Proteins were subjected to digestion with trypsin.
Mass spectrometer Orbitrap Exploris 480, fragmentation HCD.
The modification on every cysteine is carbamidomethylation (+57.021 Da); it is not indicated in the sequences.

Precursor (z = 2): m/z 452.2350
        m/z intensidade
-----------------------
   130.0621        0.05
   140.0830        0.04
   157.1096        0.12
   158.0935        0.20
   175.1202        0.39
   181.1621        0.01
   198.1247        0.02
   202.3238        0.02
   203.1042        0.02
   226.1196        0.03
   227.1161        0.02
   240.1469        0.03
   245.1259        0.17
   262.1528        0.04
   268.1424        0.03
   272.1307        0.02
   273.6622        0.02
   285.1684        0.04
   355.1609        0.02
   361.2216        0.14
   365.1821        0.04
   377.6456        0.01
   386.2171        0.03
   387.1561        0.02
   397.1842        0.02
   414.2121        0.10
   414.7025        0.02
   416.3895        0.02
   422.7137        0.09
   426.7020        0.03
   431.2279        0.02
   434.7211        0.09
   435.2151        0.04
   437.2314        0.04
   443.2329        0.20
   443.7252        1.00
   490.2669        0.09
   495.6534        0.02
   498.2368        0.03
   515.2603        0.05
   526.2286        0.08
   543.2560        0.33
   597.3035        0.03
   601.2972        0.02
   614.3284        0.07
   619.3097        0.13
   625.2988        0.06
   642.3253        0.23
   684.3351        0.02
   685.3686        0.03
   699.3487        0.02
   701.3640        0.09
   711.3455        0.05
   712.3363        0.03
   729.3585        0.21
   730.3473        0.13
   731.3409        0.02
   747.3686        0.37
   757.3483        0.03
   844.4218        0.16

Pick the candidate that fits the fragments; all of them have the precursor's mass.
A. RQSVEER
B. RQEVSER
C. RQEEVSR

RQEEVSR, option C. Number of matched b and y ions: 6 for A, 8 for B and 13 for C.

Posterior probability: 99%
Fragment matches: 175.1202: y1; 262.1528: y2; 361.2216: y3; 490.2669: y4; 619.3097: y5; 747.3686: y6; 285.1684: b2; 414.2121: b3; 543.2560: b4; 272.1307: b4++; 642.3253: b5; 729.3585: b6; 365.1821: b6++; 157.1096: y1-H2O; 158.0935: y1-NH3; 245.1259: y2-NH3; 601.2972: y5-H2O; 730.3473: y6-NH3; 268.1424: b2-NH3; 397.1842: b3-NH3; 526.2286: b4-NH3; 625.2988: b5-NH3; 711.3455: b6-H2O; 712.3363: b6-NH3; 386.2171: a3; 515.2603: a4; 614.3284: a5; 701.3640: a6; 443.2329: parent-H2O++; 443.7252: parent-NH3++; 387.1561: internal QEE